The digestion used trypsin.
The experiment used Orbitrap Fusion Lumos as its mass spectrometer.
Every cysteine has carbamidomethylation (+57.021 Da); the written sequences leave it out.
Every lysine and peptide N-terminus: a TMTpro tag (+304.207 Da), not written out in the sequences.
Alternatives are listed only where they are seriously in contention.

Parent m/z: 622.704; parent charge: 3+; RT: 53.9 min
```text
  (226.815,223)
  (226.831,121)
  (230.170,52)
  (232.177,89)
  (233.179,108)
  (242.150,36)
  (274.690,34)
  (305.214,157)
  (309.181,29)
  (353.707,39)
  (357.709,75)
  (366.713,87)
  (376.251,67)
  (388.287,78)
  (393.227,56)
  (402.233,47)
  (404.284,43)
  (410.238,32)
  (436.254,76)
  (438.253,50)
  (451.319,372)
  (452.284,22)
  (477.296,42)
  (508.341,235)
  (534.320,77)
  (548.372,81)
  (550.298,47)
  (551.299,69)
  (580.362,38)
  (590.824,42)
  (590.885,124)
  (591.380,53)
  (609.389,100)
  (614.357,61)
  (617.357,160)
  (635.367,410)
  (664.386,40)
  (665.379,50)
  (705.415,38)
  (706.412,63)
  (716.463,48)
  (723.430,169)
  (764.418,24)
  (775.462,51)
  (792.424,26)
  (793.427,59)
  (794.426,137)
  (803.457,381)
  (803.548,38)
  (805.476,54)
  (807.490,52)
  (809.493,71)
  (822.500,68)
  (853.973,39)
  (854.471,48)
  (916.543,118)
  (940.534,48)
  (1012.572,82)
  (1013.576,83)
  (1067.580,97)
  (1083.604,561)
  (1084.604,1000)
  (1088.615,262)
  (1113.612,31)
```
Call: ATGTPAIQVNTGK
Match confidence: confident
Theoretical neutral mass: 1865.0868 Da; Share of listed intensity explained: 37%; Cleavages seen: 11 of 12; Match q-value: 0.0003; Precursor neutral mass: 1865.090 Da; Stretches of unproven order: P5-A6
Labelled peaks: intact tag (305.214), y4-NH3²⁺ (353.707), b1 (376.251), int(PAIQ) (410.238), y1 (451.319), b2 (477.296), y2 (508.341), b3 (534.320), y3-H2O (591.380), y3 (609.389), b4-H2O (617.357), b4 (635.367), y4-H2O (705.415), y4 (723.430), a6 (775.462), b6 (803.457), y5-NH3 (805.476), y5 (822.500), b7 (916.543)